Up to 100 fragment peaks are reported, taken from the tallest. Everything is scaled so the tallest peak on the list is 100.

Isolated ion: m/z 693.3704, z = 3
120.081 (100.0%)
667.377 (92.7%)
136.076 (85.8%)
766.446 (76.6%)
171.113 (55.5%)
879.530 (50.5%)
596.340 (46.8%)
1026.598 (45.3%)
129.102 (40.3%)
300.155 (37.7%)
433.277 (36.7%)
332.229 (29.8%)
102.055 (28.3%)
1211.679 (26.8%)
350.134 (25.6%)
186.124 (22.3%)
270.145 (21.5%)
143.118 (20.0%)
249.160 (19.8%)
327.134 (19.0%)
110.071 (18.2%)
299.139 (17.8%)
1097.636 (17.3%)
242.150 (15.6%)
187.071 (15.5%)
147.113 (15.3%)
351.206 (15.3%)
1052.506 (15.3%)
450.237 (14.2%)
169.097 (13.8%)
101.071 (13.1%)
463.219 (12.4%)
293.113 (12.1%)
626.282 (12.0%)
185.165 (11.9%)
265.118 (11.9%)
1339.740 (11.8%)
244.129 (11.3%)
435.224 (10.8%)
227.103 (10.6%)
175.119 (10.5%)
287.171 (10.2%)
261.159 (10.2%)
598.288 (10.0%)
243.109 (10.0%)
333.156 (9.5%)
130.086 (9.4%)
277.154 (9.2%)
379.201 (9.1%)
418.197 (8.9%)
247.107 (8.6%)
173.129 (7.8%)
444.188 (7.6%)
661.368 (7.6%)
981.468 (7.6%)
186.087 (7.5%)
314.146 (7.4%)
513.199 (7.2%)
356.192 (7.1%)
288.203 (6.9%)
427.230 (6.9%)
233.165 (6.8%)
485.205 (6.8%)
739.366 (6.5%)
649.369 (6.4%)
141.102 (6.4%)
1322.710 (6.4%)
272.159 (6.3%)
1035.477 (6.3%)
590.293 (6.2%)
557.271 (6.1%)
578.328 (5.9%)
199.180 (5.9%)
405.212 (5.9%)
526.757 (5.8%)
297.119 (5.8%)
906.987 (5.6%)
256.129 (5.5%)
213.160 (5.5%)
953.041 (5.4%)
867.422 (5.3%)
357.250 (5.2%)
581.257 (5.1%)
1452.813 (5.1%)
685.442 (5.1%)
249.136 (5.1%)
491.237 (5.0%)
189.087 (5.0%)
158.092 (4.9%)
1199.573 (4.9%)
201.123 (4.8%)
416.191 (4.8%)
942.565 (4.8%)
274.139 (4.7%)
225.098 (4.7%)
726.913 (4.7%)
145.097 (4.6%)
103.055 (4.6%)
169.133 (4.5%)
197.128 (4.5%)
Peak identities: {"147.113": "y1", "332.229": "y2", "433.277": "y3", "596.340": "y4", "667.377": "y5", "766.446": "y6", "879.530": "y7", "1026.598": "y8", "1097.636": "y9", "1211.679": "y10", "1339.740": "y11", "1452.813": "y12", "726.913": "y12++", "171.113": "b2", "300.155": "b3", "463.219": "b4", "626.282": "b5", "739.366": "b6", "867.422": "b7", "981.468": "b8", "1052.506": "b9", "1199.573": "b10", "129.102": "y1-H2O", "130.086": "y1-NH3", "578.328": "y4-H2O", "649.369": "y5-H2O", "1322.710": "y11-NH3", "661.368": "y11-H2O++", "1035.477": "b9-NH3", "143.118": "a2", "272.159": "a3", "435.224": "a4", "598.288": "a5", "158.092": "internal-NA-CO", "185.165": "internal-LV-CO", "186.087": "internal-NA", "187.071": "internal-GE", "213.160": "internal-LV", "233.165": "internal-FL-CO", "242.150": "internal-LQ", "243.109": "internal-QN", "247.107": "internal-YT-H2O", "249.160": "internal-YL-CO", "261.159": "internal-FL", "265.118": "internal-YT", "277.154": "internal-YL", "287.171": "internal-TK[Carbamidomethyl]", "293.113": "internal-EY", "299.139": "internal-YY-CO", "314.146": "internal-QNA", "327.134": "internal-YY", "333.156": "internal-NAF", "350.134": "internal-GEY", "356.192": "internal-LQN", "405.212": "internal-YLQ", "427.230": "internal-LQNA", "450.237": "internal-YTK[Carbamidomethyl]", "513.199": "internal-GEYY", "101.071": "imm Q", "102.055": "imm E", "120.081": "imm F", "136.076": "imm Y"}
Match: LGEYYLQNAFLVAYTK[Carbamidomethyl]K (good, 90%)
Mods: carbamidomethylation on K16
Monoisotopic mass: 2077.0884 Da
Precursor mass error: +0.5 ppm
Bond coverage: 15 of 16
Protein: Alpha-fetoprotein (AFP, P02771)
Position in protein: 422-438
Species: Homo sapiens
Observed mass: 2077.089 Da
Order taken from the database: L1-G2

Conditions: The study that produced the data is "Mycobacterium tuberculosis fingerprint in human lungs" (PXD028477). Species listed for the study: Homo sapiens and Mycobacterium tuberculosis H37Rv. The sample: material: exhaled breath condensate; extract: total protein, trypsin digest. Digested with trypsin. The instrument in this experiment was Q Exactive HF-X.